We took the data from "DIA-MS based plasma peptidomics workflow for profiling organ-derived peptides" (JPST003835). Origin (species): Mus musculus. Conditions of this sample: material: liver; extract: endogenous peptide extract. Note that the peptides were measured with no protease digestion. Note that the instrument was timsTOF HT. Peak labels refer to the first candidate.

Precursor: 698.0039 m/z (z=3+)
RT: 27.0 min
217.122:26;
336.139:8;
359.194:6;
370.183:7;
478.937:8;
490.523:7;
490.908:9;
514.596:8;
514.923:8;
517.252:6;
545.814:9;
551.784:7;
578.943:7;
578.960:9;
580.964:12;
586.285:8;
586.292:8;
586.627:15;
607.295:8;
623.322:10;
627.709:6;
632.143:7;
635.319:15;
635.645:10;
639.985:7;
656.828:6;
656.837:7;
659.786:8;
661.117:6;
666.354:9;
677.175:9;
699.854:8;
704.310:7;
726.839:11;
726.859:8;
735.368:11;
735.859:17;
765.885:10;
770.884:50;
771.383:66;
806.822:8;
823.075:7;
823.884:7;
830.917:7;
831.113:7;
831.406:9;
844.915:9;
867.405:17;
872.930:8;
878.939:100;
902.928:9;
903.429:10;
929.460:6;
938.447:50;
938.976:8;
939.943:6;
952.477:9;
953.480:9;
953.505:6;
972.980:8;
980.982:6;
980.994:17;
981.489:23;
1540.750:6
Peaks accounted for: 217.12 [y2], 359.19 [y4], 765.89 [y15²⁺], 878.94 [y17²⁺], 586.29 [y17³⁺], 952.48 [y18²⁺], 635.32 [y18³⁺], 980.98 [y19²⁺], 336.14 [b3], 704.31 [b7], 867.41 [b16²⁺], 902.93 [b17²⁺], 938.45 [b18²⁺], 586.63 [y17³⁺ isotope], 903.43 [b17²⁺ isotope]
Assignment: MGFPEAASSFRTHQVSAAPT [90%]
Molecular formula: C91H138N26O29S
Mass error: +2.6 ppm
Explained intensity: 36%
Cleavages seen: 8 of 19
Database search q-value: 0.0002
Protein: Sterol carrier protein 2 (Scp2, P32020)
Position in protein: 405-424
Species: Mus musculus
Precursor neutral mass: 2090.990 Da
Residues the ladder does not order: P4-E5, S8-S16, P19-T20